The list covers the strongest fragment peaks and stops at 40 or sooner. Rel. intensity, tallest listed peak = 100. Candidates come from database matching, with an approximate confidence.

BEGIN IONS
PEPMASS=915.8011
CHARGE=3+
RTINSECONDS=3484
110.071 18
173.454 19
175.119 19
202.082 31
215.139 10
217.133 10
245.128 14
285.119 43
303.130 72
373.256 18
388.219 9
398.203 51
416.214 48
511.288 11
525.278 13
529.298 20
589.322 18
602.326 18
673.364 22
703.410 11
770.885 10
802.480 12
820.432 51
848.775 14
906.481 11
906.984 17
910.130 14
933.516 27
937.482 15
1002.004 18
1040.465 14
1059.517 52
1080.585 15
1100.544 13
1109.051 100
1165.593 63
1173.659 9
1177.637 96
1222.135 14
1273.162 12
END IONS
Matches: {"SNTLIVDENKETSHPFIFAGGDVVR": "99%"}
Mods: none | Error: +1.6 ppm | Intensity explained: 88% | Bond coverage: 15 of 24 | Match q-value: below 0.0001 | Residues whose order the peaks leave open: S1-N2, N9-H14, G20-D22
Peak labels: y1 175.12, y3 373.26, y6 602.33, y7 673.36, y8 820.43, y9 933.52, y10 1080.59, y11 1177.64, y11(2+) 589.32, y17(2+) 937.48, y18(2+) 1002.00, y19(2+) 1059.52, y20(2+) 1109.05, y21(2+) 1165.59, y22(2+) 1222.14, y23(3+) 848.78, b2 202.08, b3 303.13, b4 416.21, b5 529.30, y20-NH3(2+) 1100.54, b3-H2O 285.12, b4-H2O 398.20, b5-H2O 511.29, a4 388.22, precursor-NH3(3+) 910.13, TL internal 215.14, PF-CO internal 217.13, PF internal 245.13, imm. H 110.07

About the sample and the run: The study covers Sulfurospirillum multivorans and Sulfurospirillum cavolei NBRC 109482. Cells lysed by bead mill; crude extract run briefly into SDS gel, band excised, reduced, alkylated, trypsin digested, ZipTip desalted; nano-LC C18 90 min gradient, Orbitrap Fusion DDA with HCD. Experimental condition: material: cells; extract: crude extract, short SDS gel cleanup. The proteins had been digested by trypsin. The measurements used Orbitrap Fusion as the mass spectrometer and HCD for fragmentation.